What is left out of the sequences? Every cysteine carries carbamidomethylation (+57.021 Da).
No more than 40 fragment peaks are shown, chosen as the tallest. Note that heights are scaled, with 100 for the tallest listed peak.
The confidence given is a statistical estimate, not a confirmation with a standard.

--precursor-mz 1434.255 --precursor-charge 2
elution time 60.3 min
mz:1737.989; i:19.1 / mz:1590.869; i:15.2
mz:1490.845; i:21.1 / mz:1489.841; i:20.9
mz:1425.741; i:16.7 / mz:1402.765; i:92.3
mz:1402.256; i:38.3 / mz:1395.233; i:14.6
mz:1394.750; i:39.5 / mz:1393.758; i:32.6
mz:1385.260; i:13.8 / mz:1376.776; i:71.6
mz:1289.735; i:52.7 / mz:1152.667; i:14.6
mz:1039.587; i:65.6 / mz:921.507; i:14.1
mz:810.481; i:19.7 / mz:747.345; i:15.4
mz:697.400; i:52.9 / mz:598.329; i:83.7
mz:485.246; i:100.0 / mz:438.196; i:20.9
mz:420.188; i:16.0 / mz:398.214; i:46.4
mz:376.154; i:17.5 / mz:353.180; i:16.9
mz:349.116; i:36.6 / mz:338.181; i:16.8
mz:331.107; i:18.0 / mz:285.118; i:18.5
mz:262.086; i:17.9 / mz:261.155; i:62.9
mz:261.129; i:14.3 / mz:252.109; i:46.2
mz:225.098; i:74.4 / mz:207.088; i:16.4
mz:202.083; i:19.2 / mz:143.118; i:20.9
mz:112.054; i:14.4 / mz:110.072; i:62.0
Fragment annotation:
* 110.07 = immonium H
* 143.12 = a2
* 202.08 = int SN
* 207.09 = int SH-18
* 225.10 = int SH
* 252.11 = int HN
* 261.16 = y2
* 262.09 = int NM(ox)
* 331.11 = int SNM(ox)-18
* 338.18 = int LSH
* 349.12 = int SNM(ox)
* 376.15 = int M(ox)LD
* 398.21 = y3
* 485.25 = y4
* 598.33 = y5
* 697.40 = y6
* 747.35 = b7
* 810.48 = y7
* 921.51 = y8-17
* 1039.59 = y9
* 1152.67 = y10
* 1289.74 = y11
* 1376.78 = y12
* 1402.26 = p-64^2+
* 1402.77 = p-64^2+ M+1
* 1425.74 = p-17^2+
* 1489.84 = y13
* 1490.85 = y13 M+1
* 1590.87 = y14
* 1737.99 = y15
Interpretation: GISNM(ox)LDVNGLFTLSHITQLVLSHNK
Match confidence: 0.99
Modified residues: oxidation on M5; Molecular formula: C126H207N35O39S; Explained intensity: 85%

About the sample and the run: Organism of origin: Homo sapiens. Proteins were cut into peptides with trypsin. The peptide ions were fragmented by HCD.